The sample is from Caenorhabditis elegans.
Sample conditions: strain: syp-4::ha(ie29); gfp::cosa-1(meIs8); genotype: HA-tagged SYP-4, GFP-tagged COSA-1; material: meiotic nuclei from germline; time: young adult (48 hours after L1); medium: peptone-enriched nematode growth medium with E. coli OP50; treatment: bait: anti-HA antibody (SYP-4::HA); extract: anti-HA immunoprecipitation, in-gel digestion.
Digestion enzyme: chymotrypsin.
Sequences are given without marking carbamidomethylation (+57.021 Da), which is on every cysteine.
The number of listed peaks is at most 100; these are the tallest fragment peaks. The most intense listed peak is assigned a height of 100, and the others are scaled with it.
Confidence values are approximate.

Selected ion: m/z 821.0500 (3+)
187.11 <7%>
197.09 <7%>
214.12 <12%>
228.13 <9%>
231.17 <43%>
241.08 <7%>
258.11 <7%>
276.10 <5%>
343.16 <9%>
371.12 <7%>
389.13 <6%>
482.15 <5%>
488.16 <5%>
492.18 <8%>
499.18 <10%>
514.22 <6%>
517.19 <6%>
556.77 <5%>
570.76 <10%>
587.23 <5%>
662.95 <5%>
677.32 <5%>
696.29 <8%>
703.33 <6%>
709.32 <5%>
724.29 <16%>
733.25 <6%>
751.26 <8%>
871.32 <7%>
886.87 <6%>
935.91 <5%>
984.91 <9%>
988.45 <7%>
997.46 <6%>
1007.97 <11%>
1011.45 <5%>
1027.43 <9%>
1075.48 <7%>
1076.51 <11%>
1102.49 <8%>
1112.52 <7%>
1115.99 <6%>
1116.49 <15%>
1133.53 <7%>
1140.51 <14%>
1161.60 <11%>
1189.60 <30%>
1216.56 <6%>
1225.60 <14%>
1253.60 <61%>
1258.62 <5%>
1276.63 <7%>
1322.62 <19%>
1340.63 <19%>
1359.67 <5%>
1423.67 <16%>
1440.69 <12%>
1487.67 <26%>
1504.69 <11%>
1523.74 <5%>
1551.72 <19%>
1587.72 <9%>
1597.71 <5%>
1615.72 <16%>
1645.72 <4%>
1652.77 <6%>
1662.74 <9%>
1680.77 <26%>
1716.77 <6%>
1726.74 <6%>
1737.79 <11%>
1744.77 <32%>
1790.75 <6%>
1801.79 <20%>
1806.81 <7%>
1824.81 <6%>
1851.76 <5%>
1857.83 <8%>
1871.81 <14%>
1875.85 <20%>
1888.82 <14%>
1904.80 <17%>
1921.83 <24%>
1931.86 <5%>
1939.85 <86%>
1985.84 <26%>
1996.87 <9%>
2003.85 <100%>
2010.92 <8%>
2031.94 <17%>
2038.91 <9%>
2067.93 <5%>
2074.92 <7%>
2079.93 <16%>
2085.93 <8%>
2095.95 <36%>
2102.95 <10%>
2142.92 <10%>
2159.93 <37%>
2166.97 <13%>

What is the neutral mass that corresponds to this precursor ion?
2460.128 Da, obtained as 3 × (m/z − 1.00728).

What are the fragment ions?
b17 = 2003.85, b17-64 = 1939.85, b10 = 1253.60, y2 = 231.17, b19 = 2159.93, b19-64 = 2095.95, b14 = 1744.77, b10-64 = 1189.60, b14-64 = 1680.77, b12 = 1487.67, b17-18 = 1985.84, b15 = 1801.79, b11 = 1340.63, b11-18 = 1322.62, b13-64 = 1551.72, b6 = 724.29, b13 = 1615.72, b12-64 = 1423.67, b9 = 1140.51, a10 = 1225.60, b16 = 1888.82, b20-64 = 2166.97, b2 = 214.12, b9-64 = 1076.51, b15-64 = 1737.79, b9^2+ = 570.76, b19-17 = 2142.92, b18-64 = 2038.91, a13 = 1587.72, VGA internal = 228.13, b8 = 1027.43, b3 = 343.16, a6 = 696.29, SM(+15.99)QE internal = 492.18, QE internal = 258.11, b11-64 = 1276.63, b7 = 871.32, a9 = 1112.52, b2-17 = 197.09, b16-64 = 1824.81, b8^2+ = 514.22, b14-18 = 1726.74, EGSD internal = 389.13, a14 = 1716.77, b20^2+ = 1115.99, b5 = 587.23, b13-18 = 1597.71, b16-18^2+ = 935.91, NEED internal = 488.16, M(+15.99)Q internal = 276.10

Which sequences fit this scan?
VNEEDHM(+15.99)RIISM(+15.99)QEGSDVGAVL [99%]

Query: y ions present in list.
y2.

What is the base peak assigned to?
At m/z 2003.85: b17, corresponding to the first 17 residues (VNEEDHMRIISMQEGSD), charge 1+.

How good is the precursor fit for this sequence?
theoretical_mz=821.0493; error=+0.8 ppm.